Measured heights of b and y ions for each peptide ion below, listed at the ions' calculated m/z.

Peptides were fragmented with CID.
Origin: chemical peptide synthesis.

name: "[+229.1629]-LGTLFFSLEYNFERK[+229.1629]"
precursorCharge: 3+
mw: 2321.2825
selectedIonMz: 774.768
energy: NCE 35
mzs: [266.692,331.213,343.254,376.276,400.276,461.769,501.323,532.377,543.301,607.822,614.407,661.419,664.364,707.880,761.476,781.414,808.488,854.948,908.544,911.490,922.531,962.014,974.014,990.525,995.576,1085.594,1108.660,1214.637,1237.703,1327.721,1400.766,1414.753,1514.809,1561.821,1790.920]
intensities: [25.0,2.3,22.7,52.3,6.8,9.1,15.9,11.4,75.0,15.9,27.3,18.2,11.4,15.9,29.5,6.8,9.1,34.1,25.0,25.0,11.4,22.7,29.5,100.0,18.2,68.2,15.9,6.8,36.4,4.5,6.8,4.5,2.3,2.3,6.8]
label: ["y_2++","y_3++","b_1","y_1","b_2","y_5++","b_3","y_2","y_6++","y_7++","b_4","y_3","y_8++","y_9++","b_5","y_10++","y_4","y_11++","b_6","y_12++","y_5","y_13++","b_14++","y_14++","b_7","y_6","b_8","y_7","b_9","y_8","b_10","y_9","b_11","y_10","b_13"]

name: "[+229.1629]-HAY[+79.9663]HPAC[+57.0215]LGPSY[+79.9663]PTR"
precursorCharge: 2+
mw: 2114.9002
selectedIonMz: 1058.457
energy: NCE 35
mzs: [367.229,373.219,429.181,438.266,573.741,601.257,616.249,649.784,681.296,703.281,707.320,718.313,750.836,800.334,818.355,839.828,857.355,872.351,875.346,915.408,920.878,970.439,971.401,986.445,1130.470,1146.475,1201.507,1259.559,1298.560,1316.581,1413.634,1435.619,1500.666,1678.648,1743.695,1749.686,1941.796]
intensities: [10.0,12.0,1.0,11.0,2.0,16.0,9.0,2.0,20.0,9.0,3.0,3.0,4.0,25.0,42.0,51.0,22.0,10.0,8.0,9.0,4.0,100.0,15.0,81.0,9.0,10.0,5.0,34.0,51.0,24.0,3.0,3.0,2.0,5.0,7.0,7.0,11.0]
label: ["b_1","y_3","y_7++","b_2","b_7++","y_10++","y_4","y_11++","b_3","y_5","b_10++","y_12++","b_11++","y_6","b_4","y_13++","y_7","b_12++","y_14++","b_5","b_13++","y_8","b_14++","b_6","y_9","b_7","y_10","b_8","y_11","b_9","b_10","y_12","b_11","y_13","b_12","y_14","b_14"]

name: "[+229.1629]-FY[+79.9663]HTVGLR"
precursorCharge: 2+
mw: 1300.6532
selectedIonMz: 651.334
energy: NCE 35
mzs: [273.174,288.203,345.224,377.239,429.691,444.293,463.218,479.225,507.736,545.341,564.278,620.268,682.399,757.327,858.375,925.429,957.443,1014.465,1127.549]
intensities: [20.0,8.0,55.0,24.0,8.0,36.0,10.0,3.0,48.0,18.0,24.0,100.0,14.0,17.0,10.0,28.0,25.0,22.0,57.0]
label: ["y_5++","y_2","y_3","b_1","b_4++","y_4","y_7++","b_5++","b_6++","y_5","b_7++","b_2","y_6","b_3","b_4","y_7","b_5","b_6","b_7"]

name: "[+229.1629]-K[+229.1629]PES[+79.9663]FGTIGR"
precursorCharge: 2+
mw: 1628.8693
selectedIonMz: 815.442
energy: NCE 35
mzs: [345.224,446.272,503.294,587.428,643.333,650.362,684.481,728.386,813.523,817.360,946.403,1043.456,1184.612,1398.743,1455.765]
intensities: [3.0,2.0,6.0,100.0,2.0,47.0,2.0,3.0,3.0,5.0,14.0,40.0,2.0,2.0,3.0]
label: ["y_3","y_4","y_5","b_1","b_7++","y_6","b_2","b_9++","b_3","y_7","y_8","y_9","b_6","b_8","b_9"]

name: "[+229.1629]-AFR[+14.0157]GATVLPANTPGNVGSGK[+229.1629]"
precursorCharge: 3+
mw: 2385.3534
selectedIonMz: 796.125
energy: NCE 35
mzs: [376.276,424.245,433.297,472.772,473.787,520.329,523.296,530.329,577.351,578.856,580.317,614.374,664.362,671.396,675.414,676.419,720.904,721.919,746.451,770.438,790.462,847.499,855.978,856.481,905.512,934.023,944.536,946.567,970.050,977.539,1045.584,1059.651,1159.627,1227.741,1230.664,1327.717,1341.784,1440.801,1442.832]
intensities: [2.0,1.0,8.0,30.0,6.0,12.0,6.0,34.0,77.0,18.0,2.0,17.0,32.0,41.0,1.0,16.0,10.0,100.0,3.0,4.0,1.0,15.0,27.0,4.0,61.0,5.0,90.0,14.0,1.0,9.0,9.0,57.0,4.0,10.0,2.0,7.0,6.0,2.0,24.0]
label: ["y_1","y_7++","y_2","y_8++","b_7++","y_3","y_9++","b_8++","y_4","b_9++","y_10++","b_10++","y_12++","b_11++","b_4","y_5","y_13++","b_12++","b_5","y_14++","y_6","b_6","b_15++","y_16++","b_16++","b_17++","y_8","b_7","y_18++","b_18++","y_9","b_8","y_10","b_10","y_11","y_12","b_11","y_13","b_12"]

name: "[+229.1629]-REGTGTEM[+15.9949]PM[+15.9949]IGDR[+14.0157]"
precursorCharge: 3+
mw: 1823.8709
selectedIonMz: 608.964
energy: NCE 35
mzs: [189.135,237.637,258.161,286.671,337.195,359.681,361.183,365.706,416.230,433.199,474.267,480.751,497.720,515.314,548.244,554.269,572.335,576.755,602.795,621.302,627.279,655.789,676.313,718.355,720.311,732.855,761.366,818.879,831.452,865.391,960.495,994.433,1107.530]
intensities: [20.0,2.0,4.0,1.0,2.0,14.0,7.0,1.0,8.0,3.0,9.0,46.0,2.0,2.0,4.0,50.0,6.0,21.0,29.0,6.0,2.0,7.0,8.0,30.0,6.0,8.0,4.0,100.0,2.0,11.0,6.0,1.0,5.0]
label: ["y_1","y_4++","b_2++","b_3++","b_4++","y_6++","y_3","b_5++","b_6++","y_7++","y_4","b_7++","y_8++","b_2","y_9++","b_8++","b_3","y_10++","b_9++","y_5","y_11++","y_12++","b_10++","y_6","y_13++","b_11++","b_12++","b_13++","b_6","y_7","b_7","y_8","b_8"]

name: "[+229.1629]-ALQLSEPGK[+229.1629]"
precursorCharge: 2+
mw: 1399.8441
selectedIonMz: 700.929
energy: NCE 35
mzs: [301.207,376.276,414.291,433.297,530.350,542.350,655.434,659.393,742.466,746.425,859.509,871.509,968.561,987.567,1025.583,1100.651]
intensities: [14.0,10.0,16.0,3.0,100.0,33.0,28.0,10.0,13.0,30.0,21.0,58.0,1.0,12.0,3.0,11.0]
label: ["b_1","y_1","b_2","y_2","y_3","b_3","b_4","y_4","b_5","y_5","y_6","b_6","b_7","y_7","b_8","y_8"]

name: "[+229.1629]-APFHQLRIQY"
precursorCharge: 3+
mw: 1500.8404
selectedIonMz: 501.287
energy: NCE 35
mzs: [182.081,301.207,341.697,398.260,405.727,410.737,423.224,462.269,479.267,540.319,545.328,579.325,596.861,601.327,660.891,682.387,692.409,820.468,957.526]
intensities: [9.4,7.8,46.9,9.4,79.6,3.1,1.6,23.4,26.6,23.4,100.0,15.6,14.1,3.1,42.2,23.4,53.1,60.9,1.6]
label: ["y_1","b_1","b_4++","b_2","b_5++","y_6++","y_3","b_6++","y_7++","b_7++","b_3","y_4","b_8++","y_9++","b_9++","b_4","y_5","y_6","y_7"]

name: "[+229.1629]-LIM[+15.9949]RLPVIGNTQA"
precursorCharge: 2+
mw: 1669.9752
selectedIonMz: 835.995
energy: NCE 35
mzs: [343.254,456.338,485.309,490.226,534.812,534.844,591.386,603.374,619.896,664.871,676.918,727.442,759.475,791.471,799.431,872.559,912.515,969.612,1068.680,1181.764,1215.651,1238.786,1328.735,1352.828,1453.876]
intensities: [6.0,6.0,1.0,2.0,4.0,1.0,6.0,8.0,2.0,2.0,5.0,15.0,38.0,100.0,14.0,9.0,4.0,1.0,12.0,9.0,3.0,2.0,5.0,2.0,3.0]
label: ["b_1","b_2","b_6++","y_5","y_10++","b_7++","b_8++","b_3","b_9++","y_12++","b_10++","b_11++","b_4","b_12++","y_8","b_5","y_9","b_6","b_7","b_8","y_11","b_9","y_12","b_10","b_11"]

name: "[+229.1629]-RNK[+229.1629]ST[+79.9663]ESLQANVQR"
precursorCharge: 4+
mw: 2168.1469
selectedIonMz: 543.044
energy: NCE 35
mzs: [175.119,193.639,250.661,258.648,286.529,294.167,303.178,315.540,358.196,375.878,386.271,402.246,418.892,429.290,447.902,458.254,472.806,485.597,500.314,516.289,522.775,528.283,551.962,557.287,563.313,587.326,589.977,595.302,613.282,623.000,627.834,656.798,665.686,671.350,715.385,727.892,791.921,827.440,828.469,835.427,884.461,892.449,915.501,1044.543]
intensities: [6.0,2.0,2.0,1.0,6.0,3.0,9.0,4.0,3.0,10.0,100.0,12.0,16.0,3.0,37.0,7.0,6.0,42.0,9.0,45.0,64.0,51.0,21.0,18.0,4.0,63.0,17.0,2.0,6.0,19.0,6.0,4.0,16.0,8.0,56.0,11.0,7.0,3.0,21.0,2.0,4.0,1.0,15.0,9.0]
label: ["y_1","b_1++","b_2++","y_4++","b_3+++","y_5++","y_2","b_4+++","y_6++","b_5+++","b_1","y_3","b_6+++","b_3++","b_7+++","y_8++","b_4++","b_8+++","b_2","y_4","y_9++","b_9+++","b_10+++","y_12+++","b_5++","y_5","b_11+++","y_13+++","y_10++","b_12+++","b_6++","y_11++","b_13+++","b_7++","y_6","b_8++","b_9++","b_10++","y_7","y_12++","b_11++","y_13++","y_8","y_9"]

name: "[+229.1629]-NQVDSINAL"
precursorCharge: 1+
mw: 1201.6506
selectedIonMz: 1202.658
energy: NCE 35
mzs: [344.213,472.272,571.340,686.367,773.399,859.452,886.483,1000.526,1071.563]
intensities: [2.0,15.0,18.0,100.0,45.0,1.0,48.0,61.0,70.0]
label: ["b_1","b_2","b_3","b_4","b_5","y_8","b_6","b_7","b_8"]

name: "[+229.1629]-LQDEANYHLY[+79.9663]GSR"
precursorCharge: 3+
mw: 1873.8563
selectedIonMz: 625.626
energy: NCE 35
mzs: [262.151,319.172,338.147,343.254,406.676,471.313,488.208,545.229,562.202,580.748,586.340,600.796,645.269,657.338,675.286,702.783,715.382,766.812,778.853,786.419,807.364,812.345,850.880,900.462,975.408,1063.526,1089.451,1160.488]
intensities: [3.0,9.0,1.0,7.0,44.0,14.0,27.0,21.0,57.0,15.0,100.0,53.0,20.0,25.0,77.0,5.0,44.0,2.0,15.0,31.0,23.0,39.0,12.0,40.0,6.0,35.0,3.0,1.0]
label: ["y_2","y_3","y_5++","b_1","y_6++","b_2","y_7++","y_8++","y_4","y_9++","b_3","b_8++","y_10++","b_9++","y_5","y_11++","b_4","y_12++","b_10++","b_5","b_11++","y_6","b_12++","b_6","y_7","b_7","y_8","y_9"]